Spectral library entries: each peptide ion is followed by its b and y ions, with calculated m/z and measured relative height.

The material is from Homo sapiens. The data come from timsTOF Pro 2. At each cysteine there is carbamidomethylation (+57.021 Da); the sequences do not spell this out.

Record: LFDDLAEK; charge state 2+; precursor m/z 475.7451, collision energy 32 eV
347.193 (58) (y3)
376.187 (88) (b3)
460.277 (100) (y4)
575.304 (40) (y5)
690.330 (74) (y6)
837.399 (77) (y7)

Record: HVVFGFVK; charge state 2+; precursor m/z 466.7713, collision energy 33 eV
237.135 (77) (b2)
246.181 (100) (y2)
336.203 (83) (b3)
393.250 (74) (y3)
450.271 (23) (y4)
483.271 (80) (b4)
540.293 (56) (b5)
597.340 (68) (y5)
687.361 (11) (b6)
696.408 (56) (y6)
795.476 (12) (y7)

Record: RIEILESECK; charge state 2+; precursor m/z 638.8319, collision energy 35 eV
307.143 (49) (y2)
399.235 (34) (b3)
436.186 (36) (y3)
512.319 (39) (b4)
523.218 (48) (y4)
625.403 (100) (b5)
652.261 (38) (y5)
754.446 (59) (b6)
765.345 (47) (y6)
841.478 (54) (b7)
878.429 (36) (y7)
970.520 (63) (b8)